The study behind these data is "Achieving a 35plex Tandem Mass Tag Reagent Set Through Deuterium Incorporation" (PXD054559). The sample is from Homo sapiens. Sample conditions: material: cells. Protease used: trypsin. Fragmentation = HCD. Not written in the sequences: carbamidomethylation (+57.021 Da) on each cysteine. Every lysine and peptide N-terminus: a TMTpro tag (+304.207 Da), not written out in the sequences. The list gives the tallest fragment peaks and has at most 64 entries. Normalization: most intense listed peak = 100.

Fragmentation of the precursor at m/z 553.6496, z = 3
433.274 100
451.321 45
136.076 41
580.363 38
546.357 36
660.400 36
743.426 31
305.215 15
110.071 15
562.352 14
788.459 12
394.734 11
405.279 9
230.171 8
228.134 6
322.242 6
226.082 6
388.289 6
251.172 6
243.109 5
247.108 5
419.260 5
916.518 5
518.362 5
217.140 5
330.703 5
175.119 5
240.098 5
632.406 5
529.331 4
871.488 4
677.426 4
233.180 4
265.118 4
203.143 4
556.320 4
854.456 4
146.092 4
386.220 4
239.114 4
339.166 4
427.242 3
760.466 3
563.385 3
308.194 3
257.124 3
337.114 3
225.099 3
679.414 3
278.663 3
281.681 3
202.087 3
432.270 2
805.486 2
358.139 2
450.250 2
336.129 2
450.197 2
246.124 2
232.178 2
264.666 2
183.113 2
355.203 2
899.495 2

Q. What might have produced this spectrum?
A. QLNQQYEK
Confidence in the match: 0.99
Lower-ranked matches: n/a

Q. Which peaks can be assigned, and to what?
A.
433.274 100 b_1
451.321 45 y_1
136.076 41 imm(Y)
580.363 38 y_2
546.357 36 b_2
660.400 36 b_3
743.426 31 y_3
305.215 15 cleaved tag
110.071 15 unassigned
562.352 14 y_2-H2O
788.459 12 b_4
394.734 11 unassigned
405.279 9 a_1
230.171 8 unassigned
228.134 6 int(LN)
322.242 6 unassigned
226.082 6 unassigned
388.289 6 unassigned
251.172 6 unassigned
243.109 5 int(NQ)
247.108 5 unassigned
419.260 5 unassigned
916.518 5 b_5
518.362 5 a_2
217.140 5 unassigned
330.703 5 unassigned
175.119 5 unassigned
240.098 5 unassigned
632.406 5 a_3
529.331 4 b_2-NH3
871.488 4 y_4
677.426 4 unassigned
233.180 4 unassigned
265.118 4 unassigned
203.143 4 unassigned
556.320 4 unassigned
854.456 4 y_4-NH3
146.092 4 unassigned
386.220 4 unassigned
239.114 4 unassigned
339.166 4 unassigned
427.242 3 y_4-H2O 2+
760.466 3 a_4
563.385 3 unassigned
308.194 3 unassigned
257.124 3 int(QQ)
337.114 3 unassigned
225.099 3 unassigned
679.414 3 unassigned
278.663 3 unassigned
281.681 3 y_2-H2O 2+
202.087 3 unassigned
432.270 2 unassigned
805.486 2 unassigned
358.139 2 unassigned
450.250 2 unassigned
336.129 2 unassigned
450.197 2 unassigned
246.124 2 unassigned
232.178 2 unassigned
264.666 2 unassigned
183.113 2 unassigned
355.203 2 unassigned
899.495 2 b_5-NH3

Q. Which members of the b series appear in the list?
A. b1, b2, b3, b4 and b5.